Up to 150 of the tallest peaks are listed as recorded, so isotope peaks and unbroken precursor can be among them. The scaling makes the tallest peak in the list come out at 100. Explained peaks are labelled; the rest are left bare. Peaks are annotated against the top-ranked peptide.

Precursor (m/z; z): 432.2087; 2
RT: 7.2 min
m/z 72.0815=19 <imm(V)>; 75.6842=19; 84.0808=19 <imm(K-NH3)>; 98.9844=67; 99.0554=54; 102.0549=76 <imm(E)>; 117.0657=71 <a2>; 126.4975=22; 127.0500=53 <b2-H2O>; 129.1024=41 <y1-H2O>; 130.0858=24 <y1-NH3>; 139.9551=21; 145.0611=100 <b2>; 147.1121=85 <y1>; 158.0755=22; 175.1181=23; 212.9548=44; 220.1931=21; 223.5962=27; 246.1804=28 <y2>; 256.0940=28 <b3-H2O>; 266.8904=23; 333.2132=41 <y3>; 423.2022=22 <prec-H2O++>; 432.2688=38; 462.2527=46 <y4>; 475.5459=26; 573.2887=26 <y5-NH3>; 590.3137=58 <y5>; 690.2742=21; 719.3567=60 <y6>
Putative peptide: GSEQESVK (confident)
Mods: none | Mass error: -0.4 ppm | Matched intensity: 65% | Bond coverage: 6 of 7 | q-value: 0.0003 | Organism: Bos taurus | Observed mass: 862.403 Da | Stretches of unproven order: G1-S2

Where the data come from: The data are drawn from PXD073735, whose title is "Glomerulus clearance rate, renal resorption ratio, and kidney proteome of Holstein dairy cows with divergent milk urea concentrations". Organism(s): Bos taurus. The sample: strain: German Holstein; material: kidney cortex and medulla; medium: total mixed ration, 15% crude protein. Proteins were digested with trypsin. These spectra were measured on Q Exactive HF.